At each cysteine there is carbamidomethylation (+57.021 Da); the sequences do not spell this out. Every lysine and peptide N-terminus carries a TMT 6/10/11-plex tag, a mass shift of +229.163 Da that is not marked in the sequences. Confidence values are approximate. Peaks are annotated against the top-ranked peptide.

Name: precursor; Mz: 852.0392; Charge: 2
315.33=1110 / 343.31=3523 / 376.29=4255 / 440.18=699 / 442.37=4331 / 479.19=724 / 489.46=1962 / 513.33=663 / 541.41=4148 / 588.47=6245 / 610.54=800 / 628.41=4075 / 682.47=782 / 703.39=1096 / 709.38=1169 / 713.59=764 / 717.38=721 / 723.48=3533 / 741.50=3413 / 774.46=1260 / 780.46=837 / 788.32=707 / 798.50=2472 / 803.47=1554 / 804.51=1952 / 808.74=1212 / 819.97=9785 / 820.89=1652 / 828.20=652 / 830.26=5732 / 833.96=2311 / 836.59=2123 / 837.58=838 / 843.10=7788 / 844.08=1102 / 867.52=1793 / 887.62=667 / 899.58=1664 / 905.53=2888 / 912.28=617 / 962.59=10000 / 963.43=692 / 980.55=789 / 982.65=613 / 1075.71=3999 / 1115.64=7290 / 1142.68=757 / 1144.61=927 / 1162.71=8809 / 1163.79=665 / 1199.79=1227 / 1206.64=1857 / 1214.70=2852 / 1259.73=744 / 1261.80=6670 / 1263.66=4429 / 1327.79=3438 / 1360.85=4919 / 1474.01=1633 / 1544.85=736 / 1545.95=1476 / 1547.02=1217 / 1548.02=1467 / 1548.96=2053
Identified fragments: 962.59 [y7], 1162.71 [y9], 843.10 [parent-H2O(2+)], 1115.64 [b9], 1261.80 [y10], 588.47 [y3], 1360.85 [y11], 442.37 [b2], 376.29 [y1], 541.41 [b3], 628.41 [b4], 1075.71 [y8], 723.48 [b5-H2O], 343.31 [b1], 1327.79 [b11], 741.50 [b5], 905.53 [y6], 1214.70 [b10], 798.50 [b6], 489.46 [y2], 804.51 [y5], 899.58 [b7], 315.33 [a1], 703.39 [y4], 1144.61 [y9-H2O], 780.46 [b6-H2O], 610.54 [b4-H2O], 713.59 [a5], 963.43 [y7 M+1], 887.62 [y6-H2O], 1163.79 [y9 M+1], 513.33 [a3], 982.65 [b8-H2O]
Proposed sequence: LVVSLGTTDVLK
Estimated probability: 99%
Competing matches: none found
Modified residues: only the fixed ones
Elemental formula: C72[13C]8H141N15[15N]2O22
Theoretical neutral mass: 1702.0646 Da
Precursor error: -0.5 ppm
Intensity explained: 67%
Backbone bonds with an ion: 11 of 11
From protein: Cytochrome P450 20A1 (Cyp20a1, Q8BKE6)
Residues whose order the peaks leave open: none

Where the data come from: Taxonomy: Mus musculus. Experimental condition: strain: NIH3T3; material: cell lysate; extract: biotinylated 20(S)-hydroxycholesterol probe pulldown; method: TMT6plex labelling, real-time search. Protease used: trypsin. Fragmented using CID. Fragment masses are of low resolution, good to about 0.5 m/z.